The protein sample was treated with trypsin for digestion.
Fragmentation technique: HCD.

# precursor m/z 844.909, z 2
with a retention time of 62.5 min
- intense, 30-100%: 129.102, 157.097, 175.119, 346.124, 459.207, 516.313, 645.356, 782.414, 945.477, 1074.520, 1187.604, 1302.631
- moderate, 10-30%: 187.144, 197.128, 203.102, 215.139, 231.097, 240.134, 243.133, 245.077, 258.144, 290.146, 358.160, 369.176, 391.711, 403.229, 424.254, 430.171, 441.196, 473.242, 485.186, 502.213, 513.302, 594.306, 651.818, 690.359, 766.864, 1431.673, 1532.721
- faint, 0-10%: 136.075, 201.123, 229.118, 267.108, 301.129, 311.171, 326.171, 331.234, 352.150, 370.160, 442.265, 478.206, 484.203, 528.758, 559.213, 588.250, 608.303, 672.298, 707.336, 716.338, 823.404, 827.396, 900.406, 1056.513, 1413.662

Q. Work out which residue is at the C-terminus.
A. Arginine, written R.

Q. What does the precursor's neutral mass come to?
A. By the relation M = (m/z − 1.00728) × 2, M is 1687.803 Da.

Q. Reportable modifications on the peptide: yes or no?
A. Yes, specifically carbamylation on the N-terminus.

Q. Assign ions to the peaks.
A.
* 129.102 = a1
* 136.075 = imm(Y)
* 157.097 = b1
* 175.119 = y1
* 201.123 = int DL-CO
* 203.102 = int TE-CO
* 215.139 = int LE-CO
* 229.118 = int DL
* 231.097 = int TE
* 240.134 = b2-H2O
* 243.133 = int LE
* 245.077 = int ED
* 258.144 = b2
* 267.108 = int HE
* 290.146 = y2
* 301.129 = int YH
* 346.124 = int TED
* 358.160 = int EDL
* 369.176 = b3-H2O
* 391.711 = y6 2+
* 403.229 = y3
* 430.171 = int EYH
* 459.207 = int TEDL
* 473.242 = y7 2+
* 484.203 = b4-H2O
* 502.213 = b4
* 516.313 = y4
* 528.758 = y8-H2O 2+
* 559.213 = int EYHE
* 594.306 = y9 2+
* 645.356 = y5
* 651.818 = y10 2+
* 707.336 = y11-H2O 2+
* 716.338 = y11 2+
* 766.864 = y12 2+
* 782.414 = y6
* 945.477 = y7
* 1056.513 = y8-H2O
* 1074.520 = y8
* 1187.604 = y9
* 1302.631 = y10
* 1413.662 = y11-H2O
* 1431.673 = y11
* 1532.721 = y12

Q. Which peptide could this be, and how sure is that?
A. (carb)-LTEDLEYHELLDR, probability 0.99

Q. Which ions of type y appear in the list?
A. y1, y2, y3, y4, y5, y6, y7, y8, y9, y10, y11 and y12.

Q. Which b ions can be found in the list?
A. b1, b2 and b4.

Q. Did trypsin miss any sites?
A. It has none.

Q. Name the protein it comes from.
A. Oxysterol-binding protein 1 (OSBP, P22059), residues 450 to 462.